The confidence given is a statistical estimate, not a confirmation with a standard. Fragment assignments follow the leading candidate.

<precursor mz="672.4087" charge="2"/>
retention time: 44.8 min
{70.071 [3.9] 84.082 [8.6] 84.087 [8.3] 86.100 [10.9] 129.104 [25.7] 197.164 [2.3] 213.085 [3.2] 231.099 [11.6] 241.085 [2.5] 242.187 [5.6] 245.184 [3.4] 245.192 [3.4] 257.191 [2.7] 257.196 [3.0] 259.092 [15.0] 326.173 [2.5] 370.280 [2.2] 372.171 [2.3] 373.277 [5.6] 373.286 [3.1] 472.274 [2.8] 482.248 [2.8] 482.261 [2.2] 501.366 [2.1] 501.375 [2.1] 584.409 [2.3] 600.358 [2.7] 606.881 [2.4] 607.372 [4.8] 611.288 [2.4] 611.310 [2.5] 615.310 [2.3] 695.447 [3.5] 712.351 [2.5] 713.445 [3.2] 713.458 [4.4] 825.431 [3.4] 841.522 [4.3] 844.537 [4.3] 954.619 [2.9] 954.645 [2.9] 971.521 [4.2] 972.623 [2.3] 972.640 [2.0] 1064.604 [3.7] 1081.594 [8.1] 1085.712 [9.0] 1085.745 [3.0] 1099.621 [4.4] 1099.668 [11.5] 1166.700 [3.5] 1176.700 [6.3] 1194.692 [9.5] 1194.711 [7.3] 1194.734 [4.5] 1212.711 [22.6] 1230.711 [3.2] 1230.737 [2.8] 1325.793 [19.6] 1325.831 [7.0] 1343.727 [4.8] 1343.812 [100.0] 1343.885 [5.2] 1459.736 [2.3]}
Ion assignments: 245.184: y(2), 373.277: y(3), 501.375: y(4), 844.537: y(7), 972.640: y(8), 1085.745: y(9), 259.092: b(2), 372.171: b(3), 971.521: b(8), 1099.621: b(9), 1212.711: b(10), 954.645: y(8)-H2O, 241.085: b(2)-H2O, 482.261: b(4)-H2O, 611.310: b(5)-H2O, 712.351: b(6)-H2O, 825.431: b(7)-H2O, 1194.711: b(10)-H2O, 231.099: a(2), 1343.812: p, 370.280: IKK internal, 472.274: LKET internal
Putative peptide: EELKETIKKLL
ID confidence: very high, 99%
Modifications: none
Theoretical neutral mass: 1342.8072 Da
Mass error: -3.2 ppm
Matched intensity: 48%
Backbone bonds with an ion: 7 of 10
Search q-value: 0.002
Taxon: Homo sapiens
Observed mass: 1342.803 Da

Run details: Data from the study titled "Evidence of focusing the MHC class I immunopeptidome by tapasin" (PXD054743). The sample was sourced from Homo sapiens. Conditions of this sample: strain: LCL 721.220; material: B-lymphoblast cell line; genotype: HLA-B*44:02 with tapasin; extract: MHC class I immunoaffinity purified peptides, acid eluted; fraction: 3. Digestion protocol: none (no protease). Data were collected on TripleTOF 5600.